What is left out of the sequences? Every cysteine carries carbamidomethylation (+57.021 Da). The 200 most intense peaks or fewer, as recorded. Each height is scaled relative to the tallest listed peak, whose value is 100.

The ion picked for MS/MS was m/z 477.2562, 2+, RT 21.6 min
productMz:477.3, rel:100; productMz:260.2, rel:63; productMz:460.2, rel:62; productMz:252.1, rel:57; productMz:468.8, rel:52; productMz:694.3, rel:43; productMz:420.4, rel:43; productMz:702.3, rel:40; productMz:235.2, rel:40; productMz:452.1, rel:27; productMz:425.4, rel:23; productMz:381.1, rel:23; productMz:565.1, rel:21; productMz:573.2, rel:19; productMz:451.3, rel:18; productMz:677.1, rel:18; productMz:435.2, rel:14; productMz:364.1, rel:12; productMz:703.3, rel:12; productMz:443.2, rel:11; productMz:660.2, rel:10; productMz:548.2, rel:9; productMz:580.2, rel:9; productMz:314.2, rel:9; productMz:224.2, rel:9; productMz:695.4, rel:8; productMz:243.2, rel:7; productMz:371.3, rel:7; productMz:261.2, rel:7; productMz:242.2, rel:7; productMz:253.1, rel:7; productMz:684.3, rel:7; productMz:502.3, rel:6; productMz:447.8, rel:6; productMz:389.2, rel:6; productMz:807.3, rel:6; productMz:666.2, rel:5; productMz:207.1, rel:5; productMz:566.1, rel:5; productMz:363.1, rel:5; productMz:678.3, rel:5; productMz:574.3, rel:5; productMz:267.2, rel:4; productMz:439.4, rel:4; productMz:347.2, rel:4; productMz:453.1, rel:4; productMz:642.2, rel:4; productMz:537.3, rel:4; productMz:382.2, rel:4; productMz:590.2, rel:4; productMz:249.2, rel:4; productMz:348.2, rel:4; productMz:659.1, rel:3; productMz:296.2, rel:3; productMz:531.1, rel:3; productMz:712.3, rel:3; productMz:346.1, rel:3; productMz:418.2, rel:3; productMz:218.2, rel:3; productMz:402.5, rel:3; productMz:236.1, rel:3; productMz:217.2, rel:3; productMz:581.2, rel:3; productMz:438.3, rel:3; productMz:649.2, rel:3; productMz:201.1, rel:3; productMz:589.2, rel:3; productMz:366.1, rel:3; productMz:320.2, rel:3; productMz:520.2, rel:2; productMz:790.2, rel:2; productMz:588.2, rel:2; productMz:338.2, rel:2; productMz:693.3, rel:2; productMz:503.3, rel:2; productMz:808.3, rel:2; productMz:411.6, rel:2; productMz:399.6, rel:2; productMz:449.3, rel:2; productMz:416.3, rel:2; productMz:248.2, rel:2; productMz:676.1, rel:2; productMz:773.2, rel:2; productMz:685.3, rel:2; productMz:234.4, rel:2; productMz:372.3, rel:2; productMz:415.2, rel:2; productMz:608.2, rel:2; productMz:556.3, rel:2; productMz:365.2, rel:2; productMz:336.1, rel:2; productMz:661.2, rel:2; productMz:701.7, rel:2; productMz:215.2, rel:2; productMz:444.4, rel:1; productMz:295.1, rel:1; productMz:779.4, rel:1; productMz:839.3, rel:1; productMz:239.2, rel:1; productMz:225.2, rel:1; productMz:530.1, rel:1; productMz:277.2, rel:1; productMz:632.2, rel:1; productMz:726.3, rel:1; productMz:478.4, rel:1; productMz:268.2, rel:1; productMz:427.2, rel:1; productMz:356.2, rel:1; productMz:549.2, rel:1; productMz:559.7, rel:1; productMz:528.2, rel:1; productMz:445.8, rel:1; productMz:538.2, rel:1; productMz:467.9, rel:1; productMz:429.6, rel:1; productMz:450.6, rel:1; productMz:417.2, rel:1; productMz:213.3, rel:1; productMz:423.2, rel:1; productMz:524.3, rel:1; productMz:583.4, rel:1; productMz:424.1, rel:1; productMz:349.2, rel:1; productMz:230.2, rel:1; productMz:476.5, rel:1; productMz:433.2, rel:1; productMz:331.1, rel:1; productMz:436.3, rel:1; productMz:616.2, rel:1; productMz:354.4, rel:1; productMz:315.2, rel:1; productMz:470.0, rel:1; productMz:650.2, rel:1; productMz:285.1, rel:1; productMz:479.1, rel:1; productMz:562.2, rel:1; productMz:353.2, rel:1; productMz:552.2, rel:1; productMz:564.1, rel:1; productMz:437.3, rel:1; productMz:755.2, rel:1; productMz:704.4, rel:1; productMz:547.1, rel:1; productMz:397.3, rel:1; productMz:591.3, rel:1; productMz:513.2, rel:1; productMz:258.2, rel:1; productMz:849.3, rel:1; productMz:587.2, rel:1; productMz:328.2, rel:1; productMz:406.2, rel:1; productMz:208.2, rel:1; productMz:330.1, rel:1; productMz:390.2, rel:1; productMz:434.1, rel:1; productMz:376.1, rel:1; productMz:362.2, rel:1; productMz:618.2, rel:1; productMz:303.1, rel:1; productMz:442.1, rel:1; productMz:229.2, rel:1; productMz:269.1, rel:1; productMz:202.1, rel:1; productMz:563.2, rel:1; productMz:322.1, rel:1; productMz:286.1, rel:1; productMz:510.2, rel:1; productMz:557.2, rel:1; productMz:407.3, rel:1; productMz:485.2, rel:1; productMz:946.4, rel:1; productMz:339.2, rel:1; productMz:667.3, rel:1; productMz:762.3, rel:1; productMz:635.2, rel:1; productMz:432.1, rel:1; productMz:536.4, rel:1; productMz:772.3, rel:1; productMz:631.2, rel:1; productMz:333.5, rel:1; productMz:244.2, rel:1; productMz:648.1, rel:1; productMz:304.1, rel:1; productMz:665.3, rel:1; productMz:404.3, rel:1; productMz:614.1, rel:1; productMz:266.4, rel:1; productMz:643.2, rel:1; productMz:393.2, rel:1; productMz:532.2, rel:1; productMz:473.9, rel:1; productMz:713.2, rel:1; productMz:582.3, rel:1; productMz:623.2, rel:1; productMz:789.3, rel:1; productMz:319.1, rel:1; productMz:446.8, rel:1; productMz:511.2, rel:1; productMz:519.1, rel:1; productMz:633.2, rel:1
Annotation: [(260.2, "y2+"), (389.2, "y3+"), (502.3, "y4+"), (573.2, "y5+"), (702.3, "y6+"), (839.3, "y7+"), (420.4, "y7++"), (252.1, "b2+"), (381.1, "b3+"), (452.1, "b4+"), (565.1, "b5+"), (694.3, "b6+"), (807.3, "b7+"), (242.2, "y2-H2O+"), (371.3, "y3-H2O+"), (684.3, "y6-H2O+"), (235.2, "b2-NH3+"), (363.1, "b3-H2O+"), (364.1, "b3-NH3+"), (435.2, "b4-NH3+"), (548.2, "b5-NH3+"), (677.1, "b6-NH3+"), (224.2, "a2+"), (666.2, "a6+"), (365.2, "b3-NH3+ isotope"), (372.3, "y3-H2O+ isotope"), (382.2, "b3+ isotope"), (390.2, "y3+ isotope"), (436.3, "b4-NH3+ isotope"), (453.1, "b4+ isotope"), (503.3, "y4+ isotope"), (549.2, "b5-NH3+ isotope"), (566.1, "b5+ isotope"), (574.3, "y5+ isotope"), (678.3, "b6-NH3+ isotope"), (685.3, "y6-H2O+ isotope"), (695.4, "b6+ isotope"), (703.3, "y6+ isotope"), (808.3, "b7+ isotope")]
Possible identities:
  NHEALEIK (0.99)
Modified residues: none
Calculated monoisotopic mass: 952.4978 Da
Precursor error: +0.1 ppm
Measured neutral mass: 952.498 Da
Residues whose order the peaks leave open: none

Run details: The biological source of the sample is Bacillus subtilis subsp. subtilis NCIB 3610 = ATCC 6051 = DSM 10. Recorded for this sample: strain: NCIB 3610; material: pellicle biofilm cells; time: 28 h. enzyme=trypsin. Method used for fragmentation: HCD. MS2 resolution: low (0.5 m/z tolerance).